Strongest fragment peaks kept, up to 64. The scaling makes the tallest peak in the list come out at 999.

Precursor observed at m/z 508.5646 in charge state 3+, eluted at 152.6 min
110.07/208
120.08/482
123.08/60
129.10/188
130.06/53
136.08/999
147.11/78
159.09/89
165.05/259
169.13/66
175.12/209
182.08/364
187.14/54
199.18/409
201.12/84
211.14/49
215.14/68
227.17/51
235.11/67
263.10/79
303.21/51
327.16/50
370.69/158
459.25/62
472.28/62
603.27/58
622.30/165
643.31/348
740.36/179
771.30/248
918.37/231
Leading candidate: LITDYFC(mmts)YFHR
P(correct): 99%
Competing matches: none
Chemical formula: C72H98N16O17S2; Mass error: -1.2 ppm; Matched intensity: 58%; Cleavages seen: 6 of 10; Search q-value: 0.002; Protein: Membrane-anchored lipid-binding protein LAM6 (LAM6, Q08001); Location: 179-189; Observed mass: 1522.672 Da; Residues the ladder does not order: T3-Y5, F9-H10
Peak assignments:
110.07	H immonium
120.08	F immonium
136.08	Y immonium
175.12	y1
187.14	internal IT-CO
199.18	a2
215.14	internal IT
227.17	b2
459.25	y3
622.30	y4
771.30	y5
918.37	y6

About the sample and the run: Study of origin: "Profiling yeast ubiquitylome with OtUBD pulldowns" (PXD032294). The sample material stems from Saccharomyces cerevisiae. The sample: material: whole cell lysate, affinity pulldown eluate; medium: YPD; time: mid-exponential phase. Peptides were produced with trypsin as the protease. The instrument in this experiment was Q Exactive.